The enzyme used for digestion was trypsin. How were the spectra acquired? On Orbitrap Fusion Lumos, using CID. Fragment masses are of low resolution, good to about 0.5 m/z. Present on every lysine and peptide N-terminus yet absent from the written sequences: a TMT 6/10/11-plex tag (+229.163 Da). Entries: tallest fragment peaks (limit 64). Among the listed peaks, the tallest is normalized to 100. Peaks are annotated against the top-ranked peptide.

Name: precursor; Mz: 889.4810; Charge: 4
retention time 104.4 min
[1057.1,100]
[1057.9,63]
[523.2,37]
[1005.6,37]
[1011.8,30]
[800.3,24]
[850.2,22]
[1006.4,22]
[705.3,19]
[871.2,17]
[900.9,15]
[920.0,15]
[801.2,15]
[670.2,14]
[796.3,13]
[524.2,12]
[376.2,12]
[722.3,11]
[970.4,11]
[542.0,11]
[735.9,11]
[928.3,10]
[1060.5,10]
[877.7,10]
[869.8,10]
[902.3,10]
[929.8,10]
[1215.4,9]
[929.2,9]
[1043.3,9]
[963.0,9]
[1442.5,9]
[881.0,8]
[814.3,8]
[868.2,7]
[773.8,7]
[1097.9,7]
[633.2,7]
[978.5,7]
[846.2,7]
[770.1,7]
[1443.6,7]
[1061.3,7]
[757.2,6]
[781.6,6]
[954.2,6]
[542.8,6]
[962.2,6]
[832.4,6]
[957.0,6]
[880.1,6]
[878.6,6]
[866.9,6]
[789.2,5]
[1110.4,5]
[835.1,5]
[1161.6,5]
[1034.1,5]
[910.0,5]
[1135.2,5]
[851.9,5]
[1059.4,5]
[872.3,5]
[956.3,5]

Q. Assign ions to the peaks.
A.
376.2: y1
523.2: y2
524.2: y2 M+1
670.2: y3
735.9: b11++
757.2: y4
796.3: b5 or y5-H2O
800.3: b12++
814.3: y5
850.2: b13++
920.0: y13-H2O++
978.5: y14++
1043.3: y15++
1057.1: b15++
1097.9: y16-H2O++
1442.5: y11
1443.6: y11 M+1

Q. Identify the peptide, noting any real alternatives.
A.
1. PQELVGTFIQQEVGKPEDEASGSFFK (0.99)